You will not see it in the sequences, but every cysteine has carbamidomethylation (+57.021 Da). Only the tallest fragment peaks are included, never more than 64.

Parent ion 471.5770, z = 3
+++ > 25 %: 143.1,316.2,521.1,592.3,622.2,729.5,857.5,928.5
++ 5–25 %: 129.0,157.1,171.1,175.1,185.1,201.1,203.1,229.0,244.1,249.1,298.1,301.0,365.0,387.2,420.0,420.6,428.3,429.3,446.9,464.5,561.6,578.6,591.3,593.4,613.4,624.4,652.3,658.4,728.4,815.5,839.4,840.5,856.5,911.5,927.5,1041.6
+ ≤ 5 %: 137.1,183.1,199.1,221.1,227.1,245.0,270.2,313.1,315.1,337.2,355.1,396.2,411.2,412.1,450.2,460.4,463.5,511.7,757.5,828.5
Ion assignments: 185.1 y1+, 316.2 y2+, 460.4 y4+, 337.2 y6++, 857.5 y8+, 429.3 y8++, 1041.6 y10+, 578.6 y11++, 839.4 b8+, 298.1 y2-H2O+, 840.5 y8-NH3+, 521.1 b10++ or y10++
Sequence: QENALAIVNSGMR[+10.0083]
Reliability: toss-up
Next best: GGNVTLPCKFYR with an M+1 precursor - long shot
Different peptides fit this precursor.

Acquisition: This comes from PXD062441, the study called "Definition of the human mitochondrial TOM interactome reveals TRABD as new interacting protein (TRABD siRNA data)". Sample: Homo sapiens. Recorded for this sample: strain: HEK293 Flp-In T-REx; material: whole cell lysate; medium: SILAC DMEM high glucose with 10% dialyzed FBS; time: 72 h after siRNA transfection; silac mix: TRABD siRNA versus non-targeting siRNA. The digest was prepared with trypsin. Tandem mass spectra were obtained on Orbitrap Ascend by means of HCD fragmentation. The fragment scans are low resolution (about ±0.5 m/z).